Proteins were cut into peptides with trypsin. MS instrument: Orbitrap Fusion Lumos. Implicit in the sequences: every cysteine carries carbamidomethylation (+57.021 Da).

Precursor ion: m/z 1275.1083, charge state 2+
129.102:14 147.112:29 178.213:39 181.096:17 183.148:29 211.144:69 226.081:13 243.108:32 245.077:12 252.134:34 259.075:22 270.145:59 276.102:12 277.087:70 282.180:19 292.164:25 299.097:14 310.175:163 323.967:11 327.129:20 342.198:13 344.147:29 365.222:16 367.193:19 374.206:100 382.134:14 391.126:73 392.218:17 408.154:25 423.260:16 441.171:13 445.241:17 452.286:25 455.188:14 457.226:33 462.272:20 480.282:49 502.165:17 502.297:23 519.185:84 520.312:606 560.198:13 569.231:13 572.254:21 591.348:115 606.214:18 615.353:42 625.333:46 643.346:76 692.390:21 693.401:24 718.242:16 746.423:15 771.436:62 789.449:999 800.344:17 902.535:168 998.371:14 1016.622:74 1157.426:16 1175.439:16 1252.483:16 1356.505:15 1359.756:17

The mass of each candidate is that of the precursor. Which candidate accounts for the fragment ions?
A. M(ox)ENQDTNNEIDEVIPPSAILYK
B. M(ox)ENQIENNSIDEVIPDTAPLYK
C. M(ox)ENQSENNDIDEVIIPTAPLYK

Option: C; peptide: M(ox)ENQSENNDIDEVIIPTAPLYK.

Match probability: 0.99
Peak annotations: y1-H2O = 129.102; y1 = 147.112; internal IP-CO = 183.148; internal IP = 211.144; internal NQ = 243.108; internal DE = 245.077; internal PTA-H2O = 252.134; b2-H2O = 259.075; internal PTA = 270.145; b2 = 277.087; internal APL = 282.180; y2-H2O = 292.164; y2 = 310.175; b3-CH4SO = 327.129; internal DID = 344.147; internal PLY = 374.206; b3 = 391.126; y3 = 423.260; internal APLY = 445.241; b4-CH4SO = 455.188; internal IDEV = 457.226; internal PTAPL = 480.282; b4-NH3 = 502.165; b4 = 519.185; y4 = 520.312; y5 = 591.348; b5 = 606.214; internal PTAPLY = 643.346; y6 = 692.390; b6-NH3 = 718.242; y7-H2O = 771.436; y7 = 789.449; y8 = 902.535